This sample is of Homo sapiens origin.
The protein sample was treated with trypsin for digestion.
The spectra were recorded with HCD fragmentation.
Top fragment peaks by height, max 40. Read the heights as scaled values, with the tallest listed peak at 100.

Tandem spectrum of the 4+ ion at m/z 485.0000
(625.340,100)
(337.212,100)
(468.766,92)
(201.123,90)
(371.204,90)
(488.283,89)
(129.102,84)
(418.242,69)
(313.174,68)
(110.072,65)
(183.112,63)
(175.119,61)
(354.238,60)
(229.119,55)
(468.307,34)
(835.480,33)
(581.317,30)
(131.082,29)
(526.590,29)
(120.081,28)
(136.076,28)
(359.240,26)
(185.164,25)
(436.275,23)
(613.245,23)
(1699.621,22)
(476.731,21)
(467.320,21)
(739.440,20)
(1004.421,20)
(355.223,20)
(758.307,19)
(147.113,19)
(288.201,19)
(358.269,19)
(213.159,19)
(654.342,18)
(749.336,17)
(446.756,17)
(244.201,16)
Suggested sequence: LDIQDKDGDTPLHEALR as its M+1 isotope - very likely
Modifications: none
Chemical formula: C82H134N24O30
Monoisotopic mass: 1934.9698 Da
Measured neutral mass: 1935.971 Da (M+1 peak)
Order not shown by the fragments: L1-D2, I3-D9, P11-L12
What each peak is:
y1 175.119
y2 288.201
y3 359.240
y4 488.283
y5 625.340
y5 2+ 313.174
y7 835.480
y7 2+ 418.242
y8 2+ 468.766
b2 229.119
b14 3+ 526.590
a2 201.123
immonium H 110.072